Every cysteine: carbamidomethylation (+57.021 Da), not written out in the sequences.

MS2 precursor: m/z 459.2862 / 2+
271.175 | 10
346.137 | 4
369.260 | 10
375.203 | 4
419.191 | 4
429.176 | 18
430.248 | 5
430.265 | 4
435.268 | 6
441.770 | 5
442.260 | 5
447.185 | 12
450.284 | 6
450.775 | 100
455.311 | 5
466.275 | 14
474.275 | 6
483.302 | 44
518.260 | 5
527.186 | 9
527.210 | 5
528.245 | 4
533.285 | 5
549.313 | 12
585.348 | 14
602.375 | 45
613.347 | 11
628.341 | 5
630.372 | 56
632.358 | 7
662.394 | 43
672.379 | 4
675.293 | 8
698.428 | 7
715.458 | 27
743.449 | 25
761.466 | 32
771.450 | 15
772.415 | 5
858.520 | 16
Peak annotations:
- 435.268: y3
- 549.313: y4
- 662.394: y5
- 761.466: y6
- 369.260: b3
- 483.302: b4
- 630.372: b5
- 743.449: b6
- 271.175: y2-NH3
- 466.275: b4-NH3
- 613.347: b5-NH3
- 455.311: a4
- 602.375: a5
- 715.458: a6
- 450.284: prec-H2O^2+
- 450.775: prec-NH3^2+
- 375.203: INF internal
What it could be:
1. RVINFLR (0.99)
Modifications: none
Elemental formula: C42H72N14O9
Monoisotopic mass: 916.5607 Da
Explained intensity: 72%
Backbone bonds with an ion: 6 of 6
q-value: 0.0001
Protein match: Phospho-N-acetylmuramoyl-pentapeptide-transferase (mraY, A0A444W1G8)
Precursor neutral mass: 916.558 Da
Residues the ladder does not order: none

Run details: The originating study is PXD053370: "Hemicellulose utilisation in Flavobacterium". Organism of origin: Flavobacterium sp. F52. Proteolytic enzyme: trypsin. Instrument | Orbitrap Fusion.